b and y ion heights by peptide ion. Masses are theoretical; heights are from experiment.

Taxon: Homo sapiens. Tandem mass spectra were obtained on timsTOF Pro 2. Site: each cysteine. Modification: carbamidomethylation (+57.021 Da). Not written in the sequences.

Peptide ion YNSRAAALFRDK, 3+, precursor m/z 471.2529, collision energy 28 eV
(283.158, 0.60) y(4)^2+
(565.309, 0.45) y(4)
(567.823, 0.40) y(10)^2+
(592.284, 0.35) b(5)
(624.844, 1.00) y(11)^2+
(633.323, 0.33) b(11)^2+
(678.393, 0.36) y(5)
(734.358, 0.36) b(7)
(749.430, 0.21) y(6)
(891.505, 0.32) y(8)

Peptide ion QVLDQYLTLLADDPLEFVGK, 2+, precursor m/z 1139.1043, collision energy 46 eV
(303.203, 1.00) y(3)
(341.218, 0.40) b(3)
(450.271, 0.46) y(4)
(584.304, 0.41) b(5)
(692.398, 0.33) y(6)
(747.367, 0.68) b(6)
(789.451, 0.36) y(7)
(860.451, 0.60) b(7)
(904.477, 0.70) y(8)
(961.499, 0.35) b(8)
(1019.504, 0.43) y(9)
(1074.583, 0.84) b(9)
(1090.542, 0.76) y(10)
(1187.667, 0.70) b(10)
(1203.626, 0.98) y(11)
(1258.704, 0.65) b(11)
(1316.710, 0.35) y(12)
(1417.757, 0.20) y(13)
(1488.758, 0.41) b(13)
(1530.841, 0.48) y(14)
(1693.905, 0.32) y(15)
(1698.895, 0.62) b(15)

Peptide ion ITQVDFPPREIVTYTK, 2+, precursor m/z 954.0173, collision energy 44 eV
(343.198, 0.67) b(3)
(411.224, 1.00) y(3)
(512.271, 0.73) y(4)
(557.293, 0.82) b(5)
(611.340, 0.86) y(5)
(1203.673, 0.81) y(10)
(1350.742, 0.69) y(11)

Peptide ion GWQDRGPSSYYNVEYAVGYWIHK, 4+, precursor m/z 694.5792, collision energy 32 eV
(284.172, 0.56) y(2)
(397.256, 0.46) y(3)
(399.188, 0.44) b(7)^2+
(402.214, 0.46) y(6)^2+
(487.266, 0.67) y(8)^2+
(568.798, 0.90) y(9)^2+
(583.335, 0.60) y(4)
(633.319, 0.40) y(10)^2+
(643.295, 0.53) b(5)
(682.854, 0.74) y(11)^2+
(700.316, 0.37) b(6)
(739.875, 0.46) y(12)^2+
(746.398, 0.12) y(5)
(755.839, 1.00) b(13)^2+
(797.369, 0.42) b(7)
(803.420, 0.63) y(6)
(820.360, 0.75) b(14)^2+
(821.407, 0.32) y(13)^2+
(884.401, 0.58) b(8)
(901.892, 0.44) b(15)^2+
(902.488, 0.47) y(7)
(902.938, 0.49) y(14)^2+
(937.411, 0.14) b(16)^2+
(971.433, 0.37) b(9)
(973.525, 0.40) y(8)
(1134.496, 0.49) b(10)
(1136.589, 0.37) y(9)
(1265.631, 0.50) y(10)

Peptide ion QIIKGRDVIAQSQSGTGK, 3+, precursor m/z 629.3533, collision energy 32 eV
(225.121, 0.15) y(5)^2+
(242.150, 0.14) b(2)
(305.182, 0.18) y(3)
(348.729, 0.17) b(6)^2+
(362.203, 0.04) y(4)
(396.696, 0.17) y(8)^2+
(406.243, 0.16) b(7)^2+
(432.215, 0.24) y(9)^2+
(449.235, 0.24) y(5)
(455.777, 0.14) b(8)^2+
(488.757, 0.25) y(10)^2+
(512.319, 0.17) b(9)^2+
(540.350, 0.24) b(5)
(547.838, 0.15) b(10)^2+
(577.294, 0.08) y(6)
(611.867, 0.37) b(11)^2+
(655.383, 0.22) b(12)^2+
(664.326, 0.50) y(7)
(696.452, 0.13) b(6)
(702.365, 0.42) y(14)^2+
(762.928, 0.16) b(14)^2+
(766.413, 0.32) y(15)^2+
(791.439, 0.18) b(15)^2+
(792.385, 0.21) y(8)
(811.478, 0.12) b(7)
(822.955, 1.00) y(16)^2+
(841.963, 0.20) b(16)^2+
(863.422, 0.26) y(9)
(870.474, 0.20) b(17)^2+
(879.497, 0.26) y(17)^2+
(910.547, 0.17) b(8)
(976.506, 0.06) y(10)
(1023.631, 0.09) b(9)
(1075.574, 0.13) y(11)
(1094.668, 0.11) b(10)

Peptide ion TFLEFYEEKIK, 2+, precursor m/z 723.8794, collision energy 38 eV
(249.123, 0.81) b(2)
(362.207, 0.97) b(3)
(491.250, 0.81) b(4)
(517.334, 0.29) y(4)
(638.318, 0.91) b(5)
(646.377, 1.00) y(5)
(801.382, 0.91) b(6)
(809.440, 0.47) y(6)
(956.509, 0.96) y(7)
(1059.467, 0.27) b(8)
(1085.551, 0.57) y(8)
(1198.635, 0.79) y(9)

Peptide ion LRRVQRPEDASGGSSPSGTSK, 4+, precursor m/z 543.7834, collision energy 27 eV
(234.145, 0.82) y(2)
(392.214, 1.00) y(4)
(575.826, 1.00) b(9)^2+
(576.299, 0.86) y(6)
(611.344, 0.81) b(10)^2+
(663.331, 0.77) y(7)
(683.371, 0.90) b(12)^2+
(864.406, 0.43) y(10)
(951.438, 0.45) y(11)
(1022.475, 0.62) y(12)

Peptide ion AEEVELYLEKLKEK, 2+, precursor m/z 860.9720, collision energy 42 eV
(404.250, 0.92) y(3)
(558.241, 0.60) b(5)
(671.325, 0.96) b(6)
(887.556, 0.56) y(7)
(1050.619, 1.00) y(8)
(1163.703, 0.70) y(9)
(1391.814, 0.89) y(11)
(1520.857, 0.85) y(12)

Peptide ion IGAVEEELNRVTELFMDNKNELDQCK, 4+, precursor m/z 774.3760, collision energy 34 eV
(242.150, 0.68) b(3)
(341.218, 0.61) b(4)
(435.202, 1.00) y(3)
(470.261, 0.65) b(5)
(556.291, 0.96) b(10)^2+
(574.772, 0.53) y(9)^2+
(599.304, 0.71) b(6)
(605.825, 0.72) b(11)^2+
(656.349, 0.77) b(12)^2+
(663.313, 0.30) y(5)
(720.870, 0.59) b(13)^2+
(728.346, 0.63) b(7)
(771.340, 0.30) y(12)^2+
(827.882, 0.69) y(13)^2+
(841.430, 0.42) b(8)
(906.399, 0.71) y(7)
(942.927, 0.07) y(15)^2+
(992.461, 0.61) y(16)^2+
(1263.563, 0.68) y(10)
(1273.134, 0.68) b(22)^2+
(1377.639, 0.76) y(22)^2+

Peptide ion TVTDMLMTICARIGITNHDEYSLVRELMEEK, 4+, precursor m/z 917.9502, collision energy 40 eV
(276.155, 1.00) y(2)
(302.171, 0.76) b(3)
(405.198, 0.35) y(3)
(417.198, 0.88) b(4)
(536.238, 0.79) y(4)
(548.238, 0.79) b(5)
(661.323, 0.57) b(6)
(753.878, 0.60) b(13)^2+
(778.365, 0.84) y(6)
(782.388, 0.78) b(14)^2+
(946.446, 0.09) y(15)^2+
(1082.023, 0.54) y(18)^2+
(1216.616, 0.47) y(20)^2+
(1368.164, 0.72) b(24)^2+
(1525.757, 0.10) y(12)

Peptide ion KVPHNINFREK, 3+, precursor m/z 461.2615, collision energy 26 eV
(432.257, 0.64) y(3)
(529.281, 1.00) y(8)^2+
(576.325, 0.64) b(5)
(577.807, 0.90) y(9)^2+
(693.368, 0.56) y(5)
(806.452, 0.35) y(6)
(920.495, 0.63) y(7)

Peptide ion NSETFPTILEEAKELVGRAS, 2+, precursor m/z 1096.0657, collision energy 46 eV
(390.210, 1.00) y(4)
(432.173, 0.93) b(4)
(602.362, 0.33) y(6)
(890.425, 0.55) b(8)
(930.537, 0.89) y(9)
(1003.509, 0.88) b(9)
(1059.579, 0.19) y(10)
(1188.622, 0.45) y(11)
(1261.595, 0.80) b(11)
(1301.706, 0.22) y(12)
(1612.891, 0.35) y(15)

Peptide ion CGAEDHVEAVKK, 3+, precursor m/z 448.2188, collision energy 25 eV
(335.616, 1.00) b(6)^2+
(374.276, 0.27) y(3)
(405.745, 0.67) y(7)^2+
(449.672, 0.77) b(8)^2+
(463.259, 0.86) y(8)^2+
(527.780, 0.88) y(9)^2+
(533.166, 0.48) b(5)
(563.299, 0.58) y(10)^2+
(591.809, 0.76) y(11)^2+
(670.225, 0.48) b(6)
(673.424, 0.31) y(6)
(769.293, 0.35) b(7)
(810.483, 0.54) y(7)
(898.336, 0.46) b(8)

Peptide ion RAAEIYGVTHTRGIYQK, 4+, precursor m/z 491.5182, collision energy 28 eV
(299.183, 0.38) b(3)
(428.225, 0.85) b(4)
(501.778, 0.48) y(8)^2+
(541.309, 1.00) b(5)
(552.301, 0.41) y(9)^2+
(600.312, 0.19) b(11)^2+
(601.836, 0.46) y(10)^2+
(608.340, 0.36) y(5)
(630.346, 0.91) y(11)^2+
(704.373, 0.33) b(6)
(711.878, 0.42) y(12)^2+
(761.394, 0.44) b(7)
(763.415, 0.19) b(14)^2+
(764.441, 0.33) y(6)
(844.947, 0.25) b(15)^2+
(865.489, 0.27) y(7)
(961.510, 0.26) b(9)
(1002.548, 0.15) y(8)
(1103.596, 0.35) y(9)